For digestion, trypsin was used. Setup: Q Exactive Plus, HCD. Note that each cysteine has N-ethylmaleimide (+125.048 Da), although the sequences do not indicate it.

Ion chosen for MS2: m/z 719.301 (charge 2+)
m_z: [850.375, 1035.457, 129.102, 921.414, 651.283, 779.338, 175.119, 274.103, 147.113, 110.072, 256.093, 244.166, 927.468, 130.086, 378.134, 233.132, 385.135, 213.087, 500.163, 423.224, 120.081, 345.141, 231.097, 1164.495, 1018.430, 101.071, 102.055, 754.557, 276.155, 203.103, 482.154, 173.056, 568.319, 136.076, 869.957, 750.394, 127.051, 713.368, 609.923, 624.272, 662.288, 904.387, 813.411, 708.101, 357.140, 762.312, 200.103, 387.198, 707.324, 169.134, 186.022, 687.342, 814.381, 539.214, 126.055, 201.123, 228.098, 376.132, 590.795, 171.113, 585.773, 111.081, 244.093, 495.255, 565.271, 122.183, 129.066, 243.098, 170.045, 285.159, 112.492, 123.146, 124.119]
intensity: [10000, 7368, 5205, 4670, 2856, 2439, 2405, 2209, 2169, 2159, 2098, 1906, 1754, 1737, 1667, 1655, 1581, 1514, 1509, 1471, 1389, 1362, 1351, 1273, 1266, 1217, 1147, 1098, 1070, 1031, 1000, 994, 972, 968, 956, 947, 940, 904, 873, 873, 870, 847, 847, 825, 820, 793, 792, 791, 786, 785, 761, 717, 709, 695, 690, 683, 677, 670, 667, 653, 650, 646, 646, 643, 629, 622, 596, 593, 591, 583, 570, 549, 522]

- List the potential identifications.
  GDTENAAQCFEK (confidence 0.99)

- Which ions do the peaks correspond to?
  immonium Q 101.071; immonium E 102.055; immonium F 120.081; y1-H2O 129.102; y1-NH3 130.086; y1 147.113; b2 173.056; int AQ 200.103; int TE-CO 203.103; int TE-H2O 213.087; int TE 231.097; int EN 244.093; b3-H2O 256.093; b3 274.103; y2 276.155; int TEN 345.141; int CF 376.132; b4-H2O 385.135; y3 423.224; b5-NH3 500.163; y10-H2O^2 624.272; y4 651.283; y5-NH3 762.312; y5 779.338; y6 850.375; y7-NH3 904.387; y7 921.414; y8-NH3 1018.430; y8 1035.457; y9 1164.495

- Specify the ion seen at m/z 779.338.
  m/z 779.338 = y5; the last 5 residues (QCFEK), charge 1+.

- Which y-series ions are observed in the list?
  y1, y2, y3, y4, y5, y6, y7, y8 and y9.

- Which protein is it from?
  Ctr9, isoform A (Ctr9, Q7K0X3), residues 355 to 366.